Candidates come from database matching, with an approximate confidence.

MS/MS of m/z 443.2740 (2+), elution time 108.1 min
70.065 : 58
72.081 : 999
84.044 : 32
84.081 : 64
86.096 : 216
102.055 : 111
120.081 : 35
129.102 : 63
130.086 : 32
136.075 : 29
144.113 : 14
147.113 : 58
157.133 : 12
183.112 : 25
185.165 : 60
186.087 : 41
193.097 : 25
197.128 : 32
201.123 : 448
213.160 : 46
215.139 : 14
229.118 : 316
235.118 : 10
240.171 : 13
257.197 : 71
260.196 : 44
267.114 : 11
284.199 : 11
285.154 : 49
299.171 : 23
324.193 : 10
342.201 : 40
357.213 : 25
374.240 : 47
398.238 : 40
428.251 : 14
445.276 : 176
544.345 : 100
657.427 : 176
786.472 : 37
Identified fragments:
72.081	imm. V
84.044	imm. E-H2O
84.081	imm. K-NH3
86.096	imm. L/I
102.055	imm. E
129.102	y1-H2O
130.086	y1-NH3
147.113	y1
185.165	int. LV-CO
186.087	int. AN
201.123	a2
213.160	int. LV
229.118	b2
260.196	y2
285.154	int. VAN
299.171	int. ANL
324.193	b3-H2O
342.201	b3
357.213	y3-NH3
374.240	y3
398.238	int. LVAN
428.251	y4-NH3
445.276	y4
544.345	y5
657.427	y6
786.472	y7
Putative peptide: VELVANLK [secure, 99%]
Modified residues: none
Calculated monoisotopic mass: 884.5331 Da
Precursor error: +0.4 ppm
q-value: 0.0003
Protein: Large ribosomal subunit protein uL10 (rplJ, P56036)
Protein positions: 11-18
Precursor neutral mass: 884.533 Da
Order taken from the database: none

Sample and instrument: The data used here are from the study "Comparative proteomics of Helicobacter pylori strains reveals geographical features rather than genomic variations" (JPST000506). Recorded for this sample: organism: Helicobacter pylori. Peptides were produced with trypsin as the protease.